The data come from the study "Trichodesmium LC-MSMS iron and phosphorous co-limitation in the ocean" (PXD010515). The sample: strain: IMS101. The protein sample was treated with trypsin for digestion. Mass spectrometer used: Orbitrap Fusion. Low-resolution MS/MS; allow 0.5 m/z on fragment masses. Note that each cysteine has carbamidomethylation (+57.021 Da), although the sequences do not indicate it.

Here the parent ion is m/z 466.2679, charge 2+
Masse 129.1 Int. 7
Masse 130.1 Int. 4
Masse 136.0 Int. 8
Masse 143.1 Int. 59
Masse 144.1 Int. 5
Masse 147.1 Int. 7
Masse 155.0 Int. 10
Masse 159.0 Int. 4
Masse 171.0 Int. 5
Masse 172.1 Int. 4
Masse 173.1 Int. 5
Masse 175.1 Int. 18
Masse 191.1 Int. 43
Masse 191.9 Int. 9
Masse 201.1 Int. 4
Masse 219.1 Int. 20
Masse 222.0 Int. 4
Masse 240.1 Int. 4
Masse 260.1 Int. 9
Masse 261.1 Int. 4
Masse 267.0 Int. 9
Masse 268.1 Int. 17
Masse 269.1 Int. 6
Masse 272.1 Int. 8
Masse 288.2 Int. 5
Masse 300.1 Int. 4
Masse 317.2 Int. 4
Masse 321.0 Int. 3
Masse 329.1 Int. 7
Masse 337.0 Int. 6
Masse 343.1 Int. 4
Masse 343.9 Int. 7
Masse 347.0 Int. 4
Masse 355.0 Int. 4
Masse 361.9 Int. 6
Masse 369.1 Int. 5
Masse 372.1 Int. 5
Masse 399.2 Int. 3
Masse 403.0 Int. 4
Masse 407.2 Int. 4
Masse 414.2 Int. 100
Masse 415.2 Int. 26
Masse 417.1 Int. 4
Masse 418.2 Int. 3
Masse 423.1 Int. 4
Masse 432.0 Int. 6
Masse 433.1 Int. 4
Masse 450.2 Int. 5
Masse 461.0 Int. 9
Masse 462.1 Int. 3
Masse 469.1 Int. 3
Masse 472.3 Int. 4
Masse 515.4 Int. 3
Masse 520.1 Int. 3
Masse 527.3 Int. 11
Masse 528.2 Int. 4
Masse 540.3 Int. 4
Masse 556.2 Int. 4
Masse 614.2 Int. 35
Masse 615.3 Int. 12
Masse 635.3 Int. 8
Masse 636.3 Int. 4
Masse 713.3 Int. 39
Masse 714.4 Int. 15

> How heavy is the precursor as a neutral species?
The m/z less the proton mass (1.00728), all multiplied by 2, is 930.521 Da.

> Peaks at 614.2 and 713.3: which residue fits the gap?
The difference is 99.1, which corresponds to valine (V), residue mass 99.1.

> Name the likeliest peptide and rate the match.
SMVSLPGLK
Estimated confidence: confident, 99%

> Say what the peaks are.
ion	m/z
y(1)	147.1
a(2)	191.1
b(2)-H2O	201.1
b(2)	219.1
y(2)	260.1
y(3)	317.2
y(4)	414.2
y(4) 13C	415.2
y(5)	527.3
y(5) 13C	528.2
y(6)	614.2
b(6)	615.3
y(7)	713.3
y(7) 13C	714.4

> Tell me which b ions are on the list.
b2 and b6.

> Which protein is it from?
Transcription termination/antitermination protein NusA (nusA, Q10XM1), residues 2 to 10.

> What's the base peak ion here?
It is y(4) at m/z 414.2: the last 4 residues (PGLK), charge 1+.

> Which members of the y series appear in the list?
y1, y2, y3, y4, y5, y6 and y7.